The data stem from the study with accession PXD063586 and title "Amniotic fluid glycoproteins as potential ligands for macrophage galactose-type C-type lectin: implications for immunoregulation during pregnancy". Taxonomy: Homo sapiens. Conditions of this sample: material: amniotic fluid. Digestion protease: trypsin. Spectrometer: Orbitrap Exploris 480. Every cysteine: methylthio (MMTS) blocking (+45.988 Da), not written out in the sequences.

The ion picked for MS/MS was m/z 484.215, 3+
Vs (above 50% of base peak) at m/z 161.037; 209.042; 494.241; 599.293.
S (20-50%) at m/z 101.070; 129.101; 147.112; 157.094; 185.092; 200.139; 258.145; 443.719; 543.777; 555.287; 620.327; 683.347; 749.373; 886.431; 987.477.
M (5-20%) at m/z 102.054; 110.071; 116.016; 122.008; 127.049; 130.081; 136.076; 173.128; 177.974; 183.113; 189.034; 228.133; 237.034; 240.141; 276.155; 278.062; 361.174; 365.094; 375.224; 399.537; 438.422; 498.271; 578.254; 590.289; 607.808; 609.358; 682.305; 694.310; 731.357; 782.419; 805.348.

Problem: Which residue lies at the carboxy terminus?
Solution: It is lysine (K).

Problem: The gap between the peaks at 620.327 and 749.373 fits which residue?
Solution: Gap: 129.046 | Match: glutamate (E) | Residue mass: 129.043

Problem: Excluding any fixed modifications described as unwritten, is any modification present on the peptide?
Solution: None.

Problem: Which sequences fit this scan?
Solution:
* SCQVTHEGSTVEK - secure, 99%

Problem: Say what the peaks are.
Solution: 599.293 [y11-NH3 2+]; 209.042 [a2]; 494.241 [y9 2+]; 443.719 [y8 2+]; 749.373 [y7]; 101.070 [imm Q]; 987.477 [y9]; 543.777 [y10 2+]; 129.101 [y1-H2O]; 147.112 [y1]; 620.327 [y6]; 886.431 [y8]; 200.139 [internal-QV-CO]; 258.145 [y2-H2O]; 237.034 [b2]; 682.305 [y12 2+]; 110.071 [imm H]; 276.155 [y2]; 607.808 [y11 2+]; 731.357 [y7-H2O]; 278.062 [internal-CQ]; 228.133 [internal-QV]; 365.094 [b3]; 375.224 [y3]

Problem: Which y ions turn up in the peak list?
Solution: y1, y2, y3, y6, y7, y8, y9, y10, y11 and y12.

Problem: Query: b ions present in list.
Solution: b2 and b3.

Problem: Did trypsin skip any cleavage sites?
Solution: Missed sites: 0.

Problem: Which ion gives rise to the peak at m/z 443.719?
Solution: m/z 443.719, ion y8 2+, the last 8 residues (HEGSTVEK), charge 2+.